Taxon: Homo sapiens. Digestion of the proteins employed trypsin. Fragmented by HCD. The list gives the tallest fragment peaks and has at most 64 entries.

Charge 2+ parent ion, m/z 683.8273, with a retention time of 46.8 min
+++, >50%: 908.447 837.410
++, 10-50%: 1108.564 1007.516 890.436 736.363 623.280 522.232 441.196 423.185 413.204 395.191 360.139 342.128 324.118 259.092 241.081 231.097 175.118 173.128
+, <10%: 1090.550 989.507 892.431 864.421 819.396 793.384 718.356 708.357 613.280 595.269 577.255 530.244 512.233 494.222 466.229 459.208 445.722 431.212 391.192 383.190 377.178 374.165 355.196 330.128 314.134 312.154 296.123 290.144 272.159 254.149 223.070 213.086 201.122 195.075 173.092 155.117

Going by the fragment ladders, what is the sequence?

The precursor, m/z 683.8273 with charge state 2+, has neutral mass 1365.640 Da.

Reading from the C-terminal end, the y series starts at water plus a proton (19.018):
y1 175.118: +156.100 = R
y2 290.144: +115.026 = D
y3 391.192: +101.048 = T
y4 522.232: +131.040 = M
y5 623.280: +101.048 = T
y6 736.363: +113.083 = L/I
y7 837.410: +101.047 = T
y8 908.447: +71.037 = A
y9 1007.516: +99.069 = V
y10 1108.564: +101.048 = T
Last y -> MH+ (whole peptide): 258.08 = maybe E + E

The b ions, taken from the N-terminus, build up from a proton (1.007):
b2 259.092: +258.085 = maybe E + E
b3 360.139: +101.047 = T
b4 459.208: +99.069 = V
b5 530.244: +71.036 = A

Result: <258.085>TVATLTMTDR, incomplete where a mass is shown. L = Leu or Ile.

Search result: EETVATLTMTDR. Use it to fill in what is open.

258.085 Da is EE, whose residues add up to 258.085.
Whole peptide: calculated 1365.645 Da, measured 1365.640.

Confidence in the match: almost certain, 99%
Fragment ions: y1 = 175.12, y2 = 290.14, y3 = 391.19, y4 = 522.23, y5 = 623.28, y6 = 736.36, y7 = 837.41, y8 = 908.45, y9 = 1007.52, y10 = 1108.56, b2 = 259.09, b3 = 360.14, b4 = 459.21, b5 = 530.24, y3-NH3 = 374.17, y6-H2O = 718.36, y7-H2O = 819.40, y8-H2O = 890.44, y8-H2O^2+ = 445.72, y9-H2O = 989.51, y10-H2O = 1090.55, b2-H2O = 241.08, b3-H2O = 342.13, b4-H2O = 441.20, b5-H2O = 512.23, b6-H2O = 613.28, a2 = 231.10, a4 = 431.21, internal-AT = 173.09, internal-TV-CO = 173.13, internal-TV = 201.12, internal-TVA-H2O = 254.15, internal-TVA = 272.16